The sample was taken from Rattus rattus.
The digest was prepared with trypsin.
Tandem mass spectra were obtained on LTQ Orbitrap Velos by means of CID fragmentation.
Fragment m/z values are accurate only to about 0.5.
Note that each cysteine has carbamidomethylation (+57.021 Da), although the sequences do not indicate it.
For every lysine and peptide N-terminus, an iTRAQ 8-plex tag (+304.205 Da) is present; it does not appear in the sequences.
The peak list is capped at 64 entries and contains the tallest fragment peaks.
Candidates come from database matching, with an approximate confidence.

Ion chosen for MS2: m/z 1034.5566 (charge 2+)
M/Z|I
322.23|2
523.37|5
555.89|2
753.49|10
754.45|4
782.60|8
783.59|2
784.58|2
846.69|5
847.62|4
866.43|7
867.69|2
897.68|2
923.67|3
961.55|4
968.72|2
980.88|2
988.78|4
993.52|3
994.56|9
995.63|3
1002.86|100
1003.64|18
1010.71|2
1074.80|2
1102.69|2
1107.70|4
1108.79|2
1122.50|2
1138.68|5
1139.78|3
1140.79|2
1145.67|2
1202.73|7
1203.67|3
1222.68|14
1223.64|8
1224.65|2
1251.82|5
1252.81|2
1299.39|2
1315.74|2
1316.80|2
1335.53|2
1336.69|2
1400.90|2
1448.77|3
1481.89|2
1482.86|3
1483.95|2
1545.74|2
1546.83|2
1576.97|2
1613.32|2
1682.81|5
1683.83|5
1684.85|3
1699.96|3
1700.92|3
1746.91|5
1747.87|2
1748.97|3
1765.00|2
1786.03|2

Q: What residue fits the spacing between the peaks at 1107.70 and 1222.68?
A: The spacing of 114.98 matches aspartate (D), whose residue mass is 115.03.

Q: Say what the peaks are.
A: 846.69 y7; 961.55 y8; 1074.80 y9; 1145.67 y10; 1202.73 y11; 1315.74 y12; 523.37 b1; 753.49 b3; 866.43 b4; 923.67 b5; 994.56 b6; 1107.70 b7; 1222.68 b8; 1448.77 b10; 1576.97 b11; 754.45 b3+i; 995.63 b6+i; 1108.79 b7+i; 1203.67 y11+i; 1223.64 b8+i

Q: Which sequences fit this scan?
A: W(+31.99)TELGALDILQM(+15.99)LGR (prob. 90%)

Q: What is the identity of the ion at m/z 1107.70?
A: Ion: b7. m/z: 1107.70. Corresponds to the first 7 residues (WTELGAL), charge 1+.

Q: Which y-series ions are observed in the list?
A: y7, y8, y9, y10, y11 and y12.

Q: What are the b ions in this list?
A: b1, b3, b4, b5, b6, b7, b8, b10 and b11.

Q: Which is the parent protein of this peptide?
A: U5 small nuclear ribonucleoprotein 200 kDa helicase (Snrnp200, F1LNJ2, Rattus norvegicus), residues 841 to 855; it is shared, with other genes numbering 1.